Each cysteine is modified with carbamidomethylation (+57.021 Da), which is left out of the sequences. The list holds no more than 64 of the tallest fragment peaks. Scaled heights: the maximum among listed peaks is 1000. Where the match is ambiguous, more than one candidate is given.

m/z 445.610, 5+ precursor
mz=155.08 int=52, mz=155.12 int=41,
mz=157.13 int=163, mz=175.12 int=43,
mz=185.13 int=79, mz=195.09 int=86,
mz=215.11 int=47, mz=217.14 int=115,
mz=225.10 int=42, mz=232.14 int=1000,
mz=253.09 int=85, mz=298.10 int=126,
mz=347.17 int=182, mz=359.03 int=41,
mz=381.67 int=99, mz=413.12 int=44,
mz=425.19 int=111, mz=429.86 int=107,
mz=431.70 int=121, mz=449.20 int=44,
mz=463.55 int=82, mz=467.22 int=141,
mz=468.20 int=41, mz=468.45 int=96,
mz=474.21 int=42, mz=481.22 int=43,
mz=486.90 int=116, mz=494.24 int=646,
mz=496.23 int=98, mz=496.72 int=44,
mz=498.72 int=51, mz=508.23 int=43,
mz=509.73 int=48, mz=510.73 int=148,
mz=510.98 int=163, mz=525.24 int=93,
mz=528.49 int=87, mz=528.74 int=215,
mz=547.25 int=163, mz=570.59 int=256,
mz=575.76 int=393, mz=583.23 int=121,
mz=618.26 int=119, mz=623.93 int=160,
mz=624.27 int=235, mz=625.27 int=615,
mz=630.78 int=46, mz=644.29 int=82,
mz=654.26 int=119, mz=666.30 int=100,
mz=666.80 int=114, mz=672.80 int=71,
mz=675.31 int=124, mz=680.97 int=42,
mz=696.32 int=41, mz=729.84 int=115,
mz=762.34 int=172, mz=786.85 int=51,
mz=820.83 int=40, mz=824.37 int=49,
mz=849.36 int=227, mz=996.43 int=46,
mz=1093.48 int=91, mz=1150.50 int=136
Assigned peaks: 175.12 y1; 232.14 y2; 347.17 y3; 494.24 y4; 625.27 y5; 762.34 y6; 381.67 y6^2+; 849.36 y7; 425.19 y7^2+; 996.43 y8; 498.72 y8^2+; 1093.48 y9; 547.25 y9^2+; 1150.50 y10; 575.76 y10^2+; 644.29 y11^2+; 429.86 y11^3+; 672.80 y12^2+; 786.85 y14^2+; 570.59 y15^3+; 623.93 y16^3+; 185.13 b2; 215.11 y2-NH3; 157.13 a2; 155.08 GP internal; 195.09 GH internal; 225.10 SH internal; 253.09 HD internal; 298.10 CH internal; 413.12 CHD internal; 468.20 GLCH internal; 624.27 y16^3+ isotope
Proposed sequence: IAGLCHDLGHGPFSHMFDGR
P(correct): 99%
Mods: only the fixed ones | Formula: C97H142N30O27S2 | Calculated mass: 2223.0102 Da | Bonds covered: 16 of 19 | Protein: Deoxynucleoside triphosphate triphosphohydrolase SAMHD1 (SAMHD1, Q9Y3Z3) | Protein's organism: Homo sapiens | Order taken from the database: I1-A2, G3-L4, D7-L8

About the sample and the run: Sample from Homo sapiens. Recorded for this sample: material: peripheral blood mononuclear cell nuclear extract; treatment: none (nuclear proteome); extract: nuclear extract, FASP digest; method: label-free, SAX fractionation; fraction: SAX pH 6. Method used for fragmentation: HCD.